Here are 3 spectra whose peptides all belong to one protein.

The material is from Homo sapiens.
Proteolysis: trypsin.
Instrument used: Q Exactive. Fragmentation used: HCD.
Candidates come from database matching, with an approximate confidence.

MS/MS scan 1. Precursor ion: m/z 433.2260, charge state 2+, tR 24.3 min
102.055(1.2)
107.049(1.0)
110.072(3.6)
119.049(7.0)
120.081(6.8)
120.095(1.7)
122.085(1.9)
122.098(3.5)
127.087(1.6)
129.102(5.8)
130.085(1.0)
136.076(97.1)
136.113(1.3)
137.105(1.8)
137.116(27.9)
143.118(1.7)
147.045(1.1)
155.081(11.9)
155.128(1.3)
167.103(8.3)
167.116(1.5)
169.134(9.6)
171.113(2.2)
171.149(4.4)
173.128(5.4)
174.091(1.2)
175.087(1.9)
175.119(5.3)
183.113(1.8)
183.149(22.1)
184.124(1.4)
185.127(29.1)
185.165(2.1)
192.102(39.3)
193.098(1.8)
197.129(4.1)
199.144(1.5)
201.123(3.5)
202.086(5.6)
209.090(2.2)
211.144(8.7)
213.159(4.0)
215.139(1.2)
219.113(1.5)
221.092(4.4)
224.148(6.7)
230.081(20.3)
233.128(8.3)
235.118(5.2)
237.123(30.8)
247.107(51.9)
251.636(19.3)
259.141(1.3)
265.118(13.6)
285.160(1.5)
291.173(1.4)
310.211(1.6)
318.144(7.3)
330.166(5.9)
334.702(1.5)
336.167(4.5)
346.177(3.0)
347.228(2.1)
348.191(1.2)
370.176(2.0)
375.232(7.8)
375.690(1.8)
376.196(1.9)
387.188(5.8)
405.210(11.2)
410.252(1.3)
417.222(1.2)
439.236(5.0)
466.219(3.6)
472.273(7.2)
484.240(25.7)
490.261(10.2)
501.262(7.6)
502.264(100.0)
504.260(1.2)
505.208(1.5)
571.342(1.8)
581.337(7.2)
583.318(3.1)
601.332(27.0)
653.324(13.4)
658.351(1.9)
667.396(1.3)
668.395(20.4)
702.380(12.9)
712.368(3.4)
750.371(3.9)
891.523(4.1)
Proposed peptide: YTVPGYR[Label:13C(6)15N(4)]
Certainty: 99%
Labelled peaks: int PG-CO 127.087, imm Y 136.076, int PG 155.081, y1-H2O+ 167.116, int VP-CO 169.134, int TV-CO 173.128, int TV-H2O 183.113, y1+ 185.127, int GY-CO 193.098, int VP 197.129, int TV 201.123, int GY 221.092, a2+ 237.123, b2-H2O+ 247.107, y4++ 251.636, b2+ 265.118, int PGY 318.144, b3-H2O+ 346.177, y2+ 348.191, y3+ 405.210, y4+ 502.264, y5+ 601.332, y6+ 702.380

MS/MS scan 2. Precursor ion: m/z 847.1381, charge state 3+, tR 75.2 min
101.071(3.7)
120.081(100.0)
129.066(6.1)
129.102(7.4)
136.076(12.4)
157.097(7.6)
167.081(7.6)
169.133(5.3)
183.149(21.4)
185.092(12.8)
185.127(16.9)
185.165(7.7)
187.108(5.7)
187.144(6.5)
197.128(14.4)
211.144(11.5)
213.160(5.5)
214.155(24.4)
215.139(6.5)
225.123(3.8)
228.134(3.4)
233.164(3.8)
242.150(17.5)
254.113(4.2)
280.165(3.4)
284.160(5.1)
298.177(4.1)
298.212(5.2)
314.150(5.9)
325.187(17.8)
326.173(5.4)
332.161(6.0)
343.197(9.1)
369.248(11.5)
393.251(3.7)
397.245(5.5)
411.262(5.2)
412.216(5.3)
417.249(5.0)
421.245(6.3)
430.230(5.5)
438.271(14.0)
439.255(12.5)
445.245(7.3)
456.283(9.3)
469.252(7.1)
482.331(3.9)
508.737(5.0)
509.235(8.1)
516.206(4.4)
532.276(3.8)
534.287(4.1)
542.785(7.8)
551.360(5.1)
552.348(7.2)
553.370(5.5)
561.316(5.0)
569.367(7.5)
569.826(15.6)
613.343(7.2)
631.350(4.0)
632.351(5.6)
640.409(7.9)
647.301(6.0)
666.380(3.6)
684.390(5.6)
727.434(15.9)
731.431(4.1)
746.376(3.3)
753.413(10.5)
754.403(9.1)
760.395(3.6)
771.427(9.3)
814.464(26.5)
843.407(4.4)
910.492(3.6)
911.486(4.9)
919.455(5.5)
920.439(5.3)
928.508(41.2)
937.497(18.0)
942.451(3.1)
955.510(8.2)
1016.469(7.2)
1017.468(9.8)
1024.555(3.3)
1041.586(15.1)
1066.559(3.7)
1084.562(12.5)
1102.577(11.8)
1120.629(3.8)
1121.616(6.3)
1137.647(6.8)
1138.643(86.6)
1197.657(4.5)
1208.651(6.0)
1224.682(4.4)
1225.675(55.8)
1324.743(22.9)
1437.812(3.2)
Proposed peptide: QITIIDSPSFIVSPLNSSSALALR[Label:13C(6)15N(4)]
Certainty: 99%
Labelled peaks: a1+ 101.071, imm F 120.081, int SP-CO 157.097, int SP-H2O 167.081, int PL-CO 183.149, int SP 185.092, y1+ 185.127, int IV-CO 185.165, int VS 187.108, int IT-CO 187.144, int IT-H2O 197.128, int PL 211.144, int IV 213.160, a2+ 214.155, int IT 215.139, b2-NH3+ 225.123, int LN 228.134, b2+ 242.150, int SPL-H2O 280.165, int VSP 284.160, int SPL 298.177, y2+ 298.212, int PSF-H2O 314.150, b3-H2O+ 325.187, b3-NH3+ 326.173, int PSF 332.161, b3+ 343.197, y3+ 369.248, int IVSP 397.245, int SPLN 412.216, b4-H2O+ 438.271, b4-NH3+ 439.255, int PSFI 445.245, b4+ 456.283, y4+ 482.331, b5-H2O+ 551.360, y5+ 553.370, y11-NH3++ 561.316, b5+ 569.367, y11++ 569.826, y12++ 613.343, b6-H2O+ 666.380, b6+ 684.390, y7+ 727.434, b7-H2O+ 753.413, b7-NH3+ 754.403, b7+ 771.427, y8+ 814.464, y9-H2O+ 910.492, y9-NH3+ 911.486, y9+ 928.508, b9-H2O+ 937.497, b9+ 955.510, y10-NH3+ 1024.555, y10+ 1041.586, b10-H2O+ 1084.562, b10+ 1102.577, y11-H2O+ 1120.629, y11-NH3+ 1121.616, y11+ 1138.643, b11-H2O+ 1197.657, y12-NH3+ 1208.651, y12+ 1225.675, y13+ 1324.743

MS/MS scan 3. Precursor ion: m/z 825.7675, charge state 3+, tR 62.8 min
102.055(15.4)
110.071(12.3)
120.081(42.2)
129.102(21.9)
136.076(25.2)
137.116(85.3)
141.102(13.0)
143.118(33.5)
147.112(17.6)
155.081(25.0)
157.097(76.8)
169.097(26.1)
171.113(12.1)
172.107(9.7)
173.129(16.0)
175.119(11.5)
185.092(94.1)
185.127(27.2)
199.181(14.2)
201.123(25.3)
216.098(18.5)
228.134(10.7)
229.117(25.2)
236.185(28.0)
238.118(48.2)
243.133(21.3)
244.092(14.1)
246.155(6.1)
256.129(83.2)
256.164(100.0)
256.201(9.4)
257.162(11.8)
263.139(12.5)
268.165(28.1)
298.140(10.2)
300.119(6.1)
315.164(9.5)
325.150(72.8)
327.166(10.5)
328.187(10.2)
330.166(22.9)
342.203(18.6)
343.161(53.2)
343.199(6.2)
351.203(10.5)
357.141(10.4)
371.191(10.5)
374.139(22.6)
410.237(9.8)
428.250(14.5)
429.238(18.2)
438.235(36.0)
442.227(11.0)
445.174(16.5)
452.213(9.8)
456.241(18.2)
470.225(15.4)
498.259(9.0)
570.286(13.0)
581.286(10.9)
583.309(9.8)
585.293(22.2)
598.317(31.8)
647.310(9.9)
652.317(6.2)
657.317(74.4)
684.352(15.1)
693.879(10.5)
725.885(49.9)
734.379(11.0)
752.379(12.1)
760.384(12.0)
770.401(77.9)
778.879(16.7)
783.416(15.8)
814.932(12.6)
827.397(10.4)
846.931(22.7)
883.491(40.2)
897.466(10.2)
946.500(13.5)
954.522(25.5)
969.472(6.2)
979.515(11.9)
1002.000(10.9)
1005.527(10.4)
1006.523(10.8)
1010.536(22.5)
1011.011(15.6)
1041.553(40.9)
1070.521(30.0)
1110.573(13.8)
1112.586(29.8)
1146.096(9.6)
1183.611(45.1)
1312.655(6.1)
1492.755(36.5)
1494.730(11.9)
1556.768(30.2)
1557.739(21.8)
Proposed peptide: SPASIEVVK[Label:13C(6)15N(2)]PM[Oxidation]EAASAILSQADAR[Label:13C(6)15N(4)]
Certainty: 95%
Labelled peaks: imm E 102.055, int PA-CO 141.102, a2+ 157.097, int PA 169.097, int SI-CO 173.129, b2+ 185.092, y1+ 185.127, int SI 201.123, int SQ 216.098, a3+ 228.134, int EV 229.117, int VK[Label:13C(6)15N(2)] 236.185, b3-H2O+ 238.118, int IE 243.133, b3+ 256.129, y2+ 256.164, a4+ 315.164, b4-H2O+ 325.150, int EVV 328.187, int SIE 330.166, int IEV 342.203, b4+ 343.161, int ASAI 343.199, y3+ 371.191, int PM[Oxidation]E 374.139, a5+ 428.250, b5-H2O+ 438.235, y4+ 442.227, int PM[Oxidation]EA 445.174, b5+ 456.241, y5+ 570.286, y12-H2O++ 583.309, b6+ 585.293, y6+ 657.317, b7+ 684.352, y7-H2O+ 752.379, y7+ 770.401, y15++ 778.879, b8+ 783.416, y16-CH4SO++ 814.932, y16++ 846.931, y8+ 883.491, y9+ 954.522, y19-NH3++ 1002.000, y19++ 1010.536, y10+ 1041.553, b22++ 1110.573, y11+ 1112.586, b23++ 1146.096, y12+ 1183.611, y13+ 1312.655, y15-CH4SO+ 1492.755, y15+ 1556.768

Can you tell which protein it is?
Guanine nucleotide-binding protein-like 3 (GNL3, Q9BVP2).

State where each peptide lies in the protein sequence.
QITIIDSPSFIVSPLNSSSALALR (300-323), SPASIEVVKPMEAASAILSQADAR (324-347), YTVPGYR (353-359).

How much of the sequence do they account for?
Residues covered: 55; residues in the protein: 549; coverage: 10%.